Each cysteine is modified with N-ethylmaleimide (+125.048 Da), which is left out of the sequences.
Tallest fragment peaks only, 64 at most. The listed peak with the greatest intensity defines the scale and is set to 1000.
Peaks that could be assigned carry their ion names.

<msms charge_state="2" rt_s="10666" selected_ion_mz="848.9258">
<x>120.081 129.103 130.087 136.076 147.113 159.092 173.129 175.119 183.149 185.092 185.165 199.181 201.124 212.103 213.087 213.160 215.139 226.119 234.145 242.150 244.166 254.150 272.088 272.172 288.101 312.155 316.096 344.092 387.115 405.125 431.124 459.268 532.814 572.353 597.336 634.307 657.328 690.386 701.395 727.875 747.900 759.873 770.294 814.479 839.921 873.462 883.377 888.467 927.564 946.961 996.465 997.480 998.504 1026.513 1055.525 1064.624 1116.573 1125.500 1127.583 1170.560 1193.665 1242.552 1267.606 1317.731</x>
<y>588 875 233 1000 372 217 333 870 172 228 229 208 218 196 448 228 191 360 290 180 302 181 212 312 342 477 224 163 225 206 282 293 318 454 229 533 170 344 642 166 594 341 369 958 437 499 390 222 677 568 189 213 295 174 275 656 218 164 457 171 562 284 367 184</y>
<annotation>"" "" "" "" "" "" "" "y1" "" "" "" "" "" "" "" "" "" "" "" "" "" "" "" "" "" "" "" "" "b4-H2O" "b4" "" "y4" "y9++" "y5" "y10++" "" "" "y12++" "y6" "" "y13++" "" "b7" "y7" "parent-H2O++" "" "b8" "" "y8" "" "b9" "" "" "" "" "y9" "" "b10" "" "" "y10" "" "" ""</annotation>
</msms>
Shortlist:
- SDDSVEHLLELGNIR (0.99)
Mods: none; Chemical formula: C71H117N21O27; Mass error: -3.4 ppm; Protein match: Protein hobbit (hob, Q9VZS7); Organism: Drosophila melanogaster; Measured neutral mass: 1695.837 Da; Residues the ladder does not order: S1-D2, G12-I14

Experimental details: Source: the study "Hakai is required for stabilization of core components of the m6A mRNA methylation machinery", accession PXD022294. The sample derives from Drosophila melanogaster. Experimental condition: strain: S2R+; material: cells; genotype: control knockdown (lacZ dsRNA). The proteins underwent trypsin digestion. Instrument used: Q Exactive Plus. Fragmentation used: HCD.